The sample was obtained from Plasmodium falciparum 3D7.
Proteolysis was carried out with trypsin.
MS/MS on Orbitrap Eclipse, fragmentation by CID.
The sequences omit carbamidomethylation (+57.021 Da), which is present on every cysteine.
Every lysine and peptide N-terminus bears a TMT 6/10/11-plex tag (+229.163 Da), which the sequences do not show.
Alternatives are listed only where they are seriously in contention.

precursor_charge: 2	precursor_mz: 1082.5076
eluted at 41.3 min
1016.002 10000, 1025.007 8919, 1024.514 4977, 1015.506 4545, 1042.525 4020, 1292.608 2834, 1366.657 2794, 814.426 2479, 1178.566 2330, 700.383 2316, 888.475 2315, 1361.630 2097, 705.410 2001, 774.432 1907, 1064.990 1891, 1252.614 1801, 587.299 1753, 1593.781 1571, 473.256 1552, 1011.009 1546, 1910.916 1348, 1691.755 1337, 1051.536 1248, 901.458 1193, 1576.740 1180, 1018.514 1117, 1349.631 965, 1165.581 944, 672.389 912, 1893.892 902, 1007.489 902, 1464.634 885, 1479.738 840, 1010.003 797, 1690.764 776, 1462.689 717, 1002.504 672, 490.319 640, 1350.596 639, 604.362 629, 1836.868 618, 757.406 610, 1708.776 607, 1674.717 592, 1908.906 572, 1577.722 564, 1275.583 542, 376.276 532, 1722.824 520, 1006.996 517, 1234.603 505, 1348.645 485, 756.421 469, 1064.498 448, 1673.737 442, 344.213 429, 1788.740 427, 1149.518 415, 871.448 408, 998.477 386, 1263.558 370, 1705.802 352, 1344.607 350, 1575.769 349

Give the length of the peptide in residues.
14 residues long.

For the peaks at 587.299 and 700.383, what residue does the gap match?
The gap is 113.084, which matches leucine or isoleucine (L/I), residue mass 113.084.

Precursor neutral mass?
First m/z − 1.00728, then × 2: 2163.001 Da.

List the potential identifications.
NENINSNYNS[Phospho]TNNK - firm

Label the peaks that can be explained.
376.28 y1 +K
490.32 y2 +N
604.36 y3 +N
705.41 y4 +T
1149.52 y7 +YNS[Phospho]
1263.56 y8 +N
1350.60 y9 +S
1464.63 y10 +N
1577.72 y11 +I
1691.76 y12 +N
344.21 b1 +N
473.26 b2 +E
587.30 b3 +N
700.38 b4 +I
814.43 b5 +N
901.46 b6 +S
1015.51 b7 +N
1178.57 b8 +Y
1292.61 b9 +N
1788.74 b13
774.43 y5-H3PO4
888.48 y6-H3PO4
1051.54 y7-H3PO4
1165.58 y8-H3PO4
1252.61 y9-H3PO4
1366.66 y10-H3PO4
1479.74 y11-H3PO4
1593.78 y12-H3PO4
1673.74 y12-H2O
1722.82 y13-H3PO4
998.48 b7-NH3
1275.58 b9-NH3
1361.63 b10-H3PO4
1462.69 b11-H3PO4
1690.76 b13-H3PO4
672.39 a4

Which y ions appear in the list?
y1, y2, y3, y4, y7, y8, y9, y10, y11 and y12.

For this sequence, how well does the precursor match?
The calculated value is m/z 1082.5072, and the resulting error is +0.3 ppm.

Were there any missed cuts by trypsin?
None were missed.